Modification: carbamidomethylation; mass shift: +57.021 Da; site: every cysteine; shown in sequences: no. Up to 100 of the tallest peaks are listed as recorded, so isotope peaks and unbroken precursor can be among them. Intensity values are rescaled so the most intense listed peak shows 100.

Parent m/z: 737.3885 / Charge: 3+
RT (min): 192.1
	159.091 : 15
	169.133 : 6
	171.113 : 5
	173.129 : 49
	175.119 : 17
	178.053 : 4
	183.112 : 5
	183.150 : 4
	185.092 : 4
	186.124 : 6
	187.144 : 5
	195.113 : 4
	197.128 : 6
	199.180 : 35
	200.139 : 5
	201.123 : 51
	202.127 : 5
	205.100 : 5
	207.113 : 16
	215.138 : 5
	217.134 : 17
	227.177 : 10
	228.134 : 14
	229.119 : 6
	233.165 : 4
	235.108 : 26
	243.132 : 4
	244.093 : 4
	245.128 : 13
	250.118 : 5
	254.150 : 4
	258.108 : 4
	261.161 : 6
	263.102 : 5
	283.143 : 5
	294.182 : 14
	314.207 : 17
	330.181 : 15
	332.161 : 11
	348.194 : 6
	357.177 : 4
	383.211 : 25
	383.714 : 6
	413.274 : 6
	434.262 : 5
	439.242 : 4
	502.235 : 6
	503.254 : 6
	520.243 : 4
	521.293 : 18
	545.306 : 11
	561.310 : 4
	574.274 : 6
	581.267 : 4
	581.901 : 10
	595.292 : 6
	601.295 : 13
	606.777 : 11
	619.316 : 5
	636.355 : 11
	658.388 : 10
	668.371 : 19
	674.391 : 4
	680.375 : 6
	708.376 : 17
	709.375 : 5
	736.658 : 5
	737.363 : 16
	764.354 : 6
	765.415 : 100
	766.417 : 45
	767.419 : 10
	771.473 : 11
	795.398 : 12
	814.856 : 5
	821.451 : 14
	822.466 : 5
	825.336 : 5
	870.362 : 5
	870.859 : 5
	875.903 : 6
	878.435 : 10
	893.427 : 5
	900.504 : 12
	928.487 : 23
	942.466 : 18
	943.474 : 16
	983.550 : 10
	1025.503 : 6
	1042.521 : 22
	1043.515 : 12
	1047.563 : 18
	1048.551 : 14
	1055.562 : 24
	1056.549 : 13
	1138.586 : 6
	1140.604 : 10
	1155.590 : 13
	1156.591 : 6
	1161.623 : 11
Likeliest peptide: FSIFGKDFLLNYPFSTSVK (near certain)
PTMs: none | Calculated monoisotopic mass: 2209.1459 Da | Precursor mass error: -1.0 ppm | Intensity explained: 41% | Backbone bonds with an ion: 12 of 18 | Protein: Serine protease 23 (Prss23, Q9D6X6) | Location: 136-154 | Measured neutral mass: 2209.144 Da
Interpreted peaks: [(765.415, "y7"), (766.417, "y7 isotope"), (235.108, "b2"), (383.211, "y7 2+"), (1055.562, "b9"), (928.487, "y8"), (1042.521, "y9"), (668.371, "y6"), (521.293, "y5"), (942.466, "b8"), (708.376, "y12 2+"), (207.113, "a2"), (943.474, "b8 isotope"), (330.181, "b3-H2O"), (1155.590, "y10"), (795.398, "b7"), (332.161, "int(PFS)"), (767.419, "y7 2nd isotope"), (680.375, "b6"), (348.194, "b3"), (1138.586, "y10-NH3"), (383.714, "y7 2+ isotope"), (1156.591, "y10 isotope"), (1025.503, "y9-NH3"), (434.262, "y4"), (520.243, "int(PFSTS)")]

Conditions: Taxon: Mus musculus. Sample conditions: strain: conditionally immortalized mouse podocyte line; material: differentiated podocytes (cultured cells); treatment: dasatinib; dose: 2 µM; time: 1 h treatment; extract: phosphotyrosine immunoprecipitation, in-gel trypsin digest. Proteins were cut into peptides with trypsin. Measurements were performed with Q Exactive as the instrument.